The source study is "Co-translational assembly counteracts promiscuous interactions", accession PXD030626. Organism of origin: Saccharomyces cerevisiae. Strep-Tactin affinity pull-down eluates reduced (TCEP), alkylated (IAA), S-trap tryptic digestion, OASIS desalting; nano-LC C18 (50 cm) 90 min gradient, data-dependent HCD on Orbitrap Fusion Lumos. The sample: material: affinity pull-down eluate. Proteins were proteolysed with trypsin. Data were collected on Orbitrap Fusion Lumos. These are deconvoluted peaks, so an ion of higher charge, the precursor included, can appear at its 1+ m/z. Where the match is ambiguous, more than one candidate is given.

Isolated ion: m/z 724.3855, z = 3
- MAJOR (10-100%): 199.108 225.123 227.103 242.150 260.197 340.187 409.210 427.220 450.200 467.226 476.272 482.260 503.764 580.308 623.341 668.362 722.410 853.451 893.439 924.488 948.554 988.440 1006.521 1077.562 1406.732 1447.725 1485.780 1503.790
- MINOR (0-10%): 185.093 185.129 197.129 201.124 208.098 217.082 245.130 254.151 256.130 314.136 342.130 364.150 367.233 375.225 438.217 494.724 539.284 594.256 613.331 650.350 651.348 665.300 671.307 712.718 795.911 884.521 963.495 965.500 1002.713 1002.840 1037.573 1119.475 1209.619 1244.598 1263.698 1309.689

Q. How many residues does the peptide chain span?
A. It contains 20 residues.

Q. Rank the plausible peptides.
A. LQPEISPPTGNLAMVFTDIK, high, 99%

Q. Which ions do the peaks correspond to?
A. y2 at 260.197 | y3 at 375.225 | y4 at 476.272 | y5 at 623.341 | y6 at 722.410 | y7 at 853.451 | y8 at 924.488 | y9 at 1037.573 | y12 at 1309.689 | y13 at 1406.732 | y14 at 1503.790 | y15++ at 795.911 | y18++ at 965.500 | b2 at 242.150 | b6 at 668.362 | y14-H2O at 1485.780 | b2-NH3 at 225.123 | b6-H2O at 650.350 | int SP at 185.093 | int LA at 185.129 | int PT at 199.108 | int IS at 201.124 | int TD at 217.082 | int PE at 227.103 | int PTG at 256.130 | int PEI at 340.187 | int FTD at 364.150 | int PEIS at 427.220 | int PPTGN at 467.226 | int PPTGNL at 580.308

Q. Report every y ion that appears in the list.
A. y2, y3, y4, y5, y6, y7, y8, y9, y12, y13, y14, y15 and y18.

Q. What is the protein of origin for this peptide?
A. Adenylate cyclase (CYR1, P08678), residues 1656 to 1675.